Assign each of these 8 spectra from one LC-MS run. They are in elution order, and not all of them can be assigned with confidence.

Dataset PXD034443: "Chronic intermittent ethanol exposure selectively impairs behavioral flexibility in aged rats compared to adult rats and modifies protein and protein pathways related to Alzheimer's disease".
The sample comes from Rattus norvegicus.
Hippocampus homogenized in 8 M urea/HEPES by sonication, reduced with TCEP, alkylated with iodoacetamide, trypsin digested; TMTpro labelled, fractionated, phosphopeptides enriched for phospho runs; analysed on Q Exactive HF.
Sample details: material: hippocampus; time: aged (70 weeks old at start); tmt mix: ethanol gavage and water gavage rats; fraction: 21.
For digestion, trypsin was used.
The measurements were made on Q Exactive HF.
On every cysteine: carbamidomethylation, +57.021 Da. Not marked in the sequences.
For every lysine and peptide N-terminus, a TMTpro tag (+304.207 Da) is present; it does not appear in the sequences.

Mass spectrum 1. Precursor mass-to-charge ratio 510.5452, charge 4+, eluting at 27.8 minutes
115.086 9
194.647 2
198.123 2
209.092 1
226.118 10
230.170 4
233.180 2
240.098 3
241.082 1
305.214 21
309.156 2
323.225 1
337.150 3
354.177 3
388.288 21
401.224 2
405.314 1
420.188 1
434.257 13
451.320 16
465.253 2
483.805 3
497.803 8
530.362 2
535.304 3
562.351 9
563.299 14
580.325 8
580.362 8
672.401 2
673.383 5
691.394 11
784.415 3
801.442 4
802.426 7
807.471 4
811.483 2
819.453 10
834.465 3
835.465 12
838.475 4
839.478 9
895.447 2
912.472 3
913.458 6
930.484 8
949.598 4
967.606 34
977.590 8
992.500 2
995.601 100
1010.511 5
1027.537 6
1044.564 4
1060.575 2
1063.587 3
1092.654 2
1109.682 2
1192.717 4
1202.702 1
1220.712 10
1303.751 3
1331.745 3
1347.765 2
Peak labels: 451.320 y1, 580.362 y2, 691.394 y3, 819.453 y4, 1044.564 y6, 434.257 b1, 563.299 b2, 995.601 b3, 1092.654 b4, 1220.712 b5, 562.351 y2-H2O, 673.383 y3-H2O, 801.442 y4-H2O, 802.426 y4-NH3, 401.224 y4-H2O^2, 930.484 y5-NH3, 465.253 y5-H2O^2, 1027.537 y6-NH3, 977.590 b3-H2O, 1202.702 b5-H2O, 1331.745 b6-NH3, 535.304 a2, 967.606 a3, 1192.717 a5, 198.123 internal PQ-CO, 226.118 internal PQ, 240.098 internal QQ(-17.03), 241.082 internal Q(-17.03)E, 354.177 internal PQQ, 530.362 internal KP, 305.214 intact tag
Putative peptide: EEKPQQQ(-17.03)EK
How sure: 0.60
Other contenders: EEKPQQ(-17.03)QEK (0.15)
Positional isomers that this scan does not fully resolve.

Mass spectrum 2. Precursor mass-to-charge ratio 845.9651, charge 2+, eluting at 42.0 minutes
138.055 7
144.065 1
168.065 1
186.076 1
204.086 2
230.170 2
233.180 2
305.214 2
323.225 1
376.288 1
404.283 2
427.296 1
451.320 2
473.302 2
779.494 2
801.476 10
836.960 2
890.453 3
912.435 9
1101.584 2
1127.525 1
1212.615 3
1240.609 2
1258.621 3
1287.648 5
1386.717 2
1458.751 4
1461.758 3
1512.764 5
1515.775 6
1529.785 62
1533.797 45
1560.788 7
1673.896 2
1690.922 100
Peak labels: 451.320 y1, 779.494 y4, 1101.584 y7, 1287.648 y9, 404.283 b1, 912.435 b6, 1127.525 b8, 1240.609 b9, 1212.615 y8-H2O, 376.288 a1, 836.960 p-H2O^2, 1690.922 p, 305.214 intact tag
Putative peptide: VGENADSQIK plus a sodium ion in place of a proton (+21.982 Da), site not determined
How sure: 0.40

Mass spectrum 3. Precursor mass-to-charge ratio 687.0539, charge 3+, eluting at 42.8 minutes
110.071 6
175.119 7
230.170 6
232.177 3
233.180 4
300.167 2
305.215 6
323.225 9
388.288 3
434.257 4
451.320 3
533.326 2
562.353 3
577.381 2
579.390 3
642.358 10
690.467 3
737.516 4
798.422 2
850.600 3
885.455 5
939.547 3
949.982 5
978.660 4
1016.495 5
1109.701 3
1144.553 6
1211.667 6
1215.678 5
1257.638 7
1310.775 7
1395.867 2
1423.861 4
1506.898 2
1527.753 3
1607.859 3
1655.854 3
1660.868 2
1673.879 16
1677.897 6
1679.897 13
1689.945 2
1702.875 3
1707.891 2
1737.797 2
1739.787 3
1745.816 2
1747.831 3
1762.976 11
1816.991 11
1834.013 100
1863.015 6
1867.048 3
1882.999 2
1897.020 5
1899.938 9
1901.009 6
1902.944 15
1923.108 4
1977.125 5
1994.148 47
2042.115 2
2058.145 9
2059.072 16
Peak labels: 175.119 y1, 737.516 b1, 850.600 b2, 978.660 b3, 1109.701 b4, 1310.775 b6, 1423.861 b7, 798.422 y7-CH4SO, 885.455 y8-CH4SO, 1016.495 y9-CH4SO, 1144.553 y10-CH4SO, 1257.638 y11-CH4SO, 1506.898 b8-CH4SO, 1395.867 a7, 2058.145 p, 305.215 intact tag
Putative peptide: KIQMSNLM(+15.99)NQAR isolated at M+1
How sure: 0.75

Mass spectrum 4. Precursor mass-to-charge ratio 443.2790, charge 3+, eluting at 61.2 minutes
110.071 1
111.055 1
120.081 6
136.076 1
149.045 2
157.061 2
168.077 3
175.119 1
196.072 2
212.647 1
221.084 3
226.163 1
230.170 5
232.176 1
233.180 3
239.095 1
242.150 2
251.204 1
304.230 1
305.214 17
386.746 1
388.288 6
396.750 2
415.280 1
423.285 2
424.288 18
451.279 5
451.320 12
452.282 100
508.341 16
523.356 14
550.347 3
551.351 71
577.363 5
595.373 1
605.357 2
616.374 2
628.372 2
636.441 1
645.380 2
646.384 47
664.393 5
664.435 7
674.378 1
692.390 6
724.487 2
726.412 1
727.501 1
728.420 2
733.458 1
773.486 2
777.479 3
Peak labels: 451.320 y1, 226.163 y1^2, 508.341 y2, 595.373 y3, 664.393 y4, 777.479 y5, 452.282 b1, 551.351 b2, 664.435 b3, 733.458 b4, 577.363 y3-H2O, 646.384 y4-H2O, 424.288 a1, 523.356 a2, 636.441 a3, 157.061 internal S(-18.01)S, 120.081 imm. F, 305.214 intact tag
Putative peptide: FVLS(-18.01)SGK
How sure: 0.75
Other contenders: FVLSS(-18.01)GK (0.15)
Positional isomers that this scan does not fully resolve.

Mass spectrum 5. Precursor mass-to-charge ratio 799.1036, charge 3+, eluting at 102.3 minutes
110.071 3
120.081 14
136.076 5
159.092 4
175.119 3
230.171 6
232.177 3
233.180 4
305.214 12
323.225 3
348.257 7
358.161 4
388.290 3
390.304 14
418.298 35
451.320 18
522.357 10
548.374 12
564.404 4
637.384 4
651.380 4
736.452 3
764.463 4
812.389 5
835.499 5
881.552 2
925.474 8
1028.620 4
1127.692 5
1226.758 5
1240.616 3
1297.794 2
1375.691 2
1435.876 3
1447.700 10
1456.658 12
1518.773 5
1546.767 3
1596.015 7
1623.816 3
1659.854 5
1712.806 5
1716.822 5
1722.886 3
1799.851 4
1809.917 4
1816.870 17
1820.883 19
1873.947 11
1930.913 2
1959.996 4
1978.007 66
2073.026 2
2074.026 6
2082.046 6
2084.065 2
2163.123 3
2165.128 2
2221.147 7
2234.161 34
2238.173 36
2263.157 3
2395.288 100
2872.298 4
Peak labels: no assignments
Putative peptide: no peptide assigned

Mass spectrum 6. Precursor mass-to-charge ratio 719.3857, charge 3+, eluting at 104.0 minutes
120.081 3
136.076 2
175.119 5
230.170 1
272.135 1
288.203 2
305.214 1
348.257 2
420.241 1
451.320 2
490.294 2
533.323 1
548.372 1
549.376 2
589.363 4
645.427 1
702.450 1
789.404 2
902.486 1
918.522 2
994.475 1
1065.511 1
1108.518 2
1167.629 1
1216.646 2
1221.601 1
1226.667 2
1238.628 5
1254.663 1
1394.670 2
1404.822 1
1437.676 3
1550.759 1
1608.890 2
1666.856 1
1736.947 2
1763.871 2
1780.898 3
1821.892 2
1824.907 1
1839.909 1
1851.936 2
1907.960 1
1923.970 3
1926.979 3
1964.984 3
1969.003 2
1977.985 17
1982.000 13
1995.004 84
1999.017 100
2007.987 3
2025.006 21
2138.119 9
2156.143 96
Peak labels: 175.119 y1, 789.404 y6, 902.486 y7, 1216.646 y10, 1666.856 y14, 1780.898 y15, 490.294 b2, 589.363 b3, 702.450 b4, 1167.629 b8, 1254.663 b9, 1608.890 b12, 1736.947 b13, 272.135 y2-NH3, 1437.676 y12-NH3, 1550.759 y13-NH3, 1763.871 y15-NH3, 348.257 a1, 1226.667 a9, 2156.143 p, 305.214 intact tag
Putative peptide: ANVISELNSILQQMNR with a sodium ion in place of a proton (+21.982 Da) (unlocalised)
How sure: 0.40

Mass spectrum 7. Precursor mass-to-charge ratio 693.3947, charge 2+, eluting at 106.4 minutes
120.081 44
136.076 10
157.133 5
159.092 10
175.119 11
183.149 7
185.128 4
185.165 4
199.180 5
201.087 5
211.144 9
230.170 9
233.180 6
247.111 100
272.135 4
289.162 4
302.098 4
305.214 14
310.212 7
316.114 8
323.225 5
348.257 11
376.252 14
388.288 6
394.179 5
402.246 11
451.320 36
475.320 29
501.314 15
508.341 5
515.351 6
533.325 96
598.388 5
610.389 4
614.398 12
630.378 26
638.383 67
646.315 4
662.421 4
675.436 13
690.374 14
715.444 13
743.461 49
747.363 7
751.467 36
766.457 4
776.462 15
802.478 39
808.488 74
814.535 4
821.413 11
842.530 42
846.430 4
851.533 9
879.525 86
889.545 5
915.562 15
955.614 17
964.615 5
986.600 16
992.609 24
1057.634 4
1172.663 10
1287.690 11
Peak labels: 247.111 y2, 394.179 y3, 376.252 b1, 475.320 b2, 638.383 b3, 751.467 b4, 808.488 b5, 879.525 b6, 992.609 b7, 348.257 a1, 610.389 a3, 851.533 a6, 964.615 a7, 157.133 internal AL-CO, 185.128 internal AL, 120.081 imm. F, 136.076 imm. Y, 305.214 intact tag
Putative peptide: AVYIGALFPM
How sure: 0.99

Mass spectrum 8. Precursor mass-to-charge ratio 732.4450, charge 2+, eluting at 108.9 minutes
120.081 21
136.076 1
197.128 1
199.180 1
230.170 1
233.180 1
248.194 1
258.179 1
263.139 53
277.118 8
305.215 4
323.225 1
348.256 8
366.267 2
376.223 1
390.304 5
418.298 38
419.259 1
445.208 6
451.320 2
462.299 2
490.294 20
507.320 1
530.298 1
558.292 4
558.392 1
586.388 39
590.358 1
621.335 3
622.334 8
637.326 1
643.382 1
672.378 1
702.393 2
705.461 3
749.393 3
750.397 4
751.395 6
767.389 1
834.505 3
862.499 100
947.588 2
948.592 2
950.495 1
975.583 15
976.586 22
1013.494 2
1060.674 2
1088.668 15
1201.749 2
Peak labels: 263.139 y2, 376.223 y3, 418.298 b1, 586.388 b3, 862.499 b5, 975.583 b6, 1088.668 b7, 1201.749 b8, 390.304 a1, 558.392 a3, 834.505 a5, 947.588 a6, 1060.674 a7, 277.118 internal FE, 445.208 internal PAFE, 558.292 internal PAFEL, 120.081 imm. F, 305.215 intact tag
Putative peptide: LPAFELLIPF
How sure: 0.99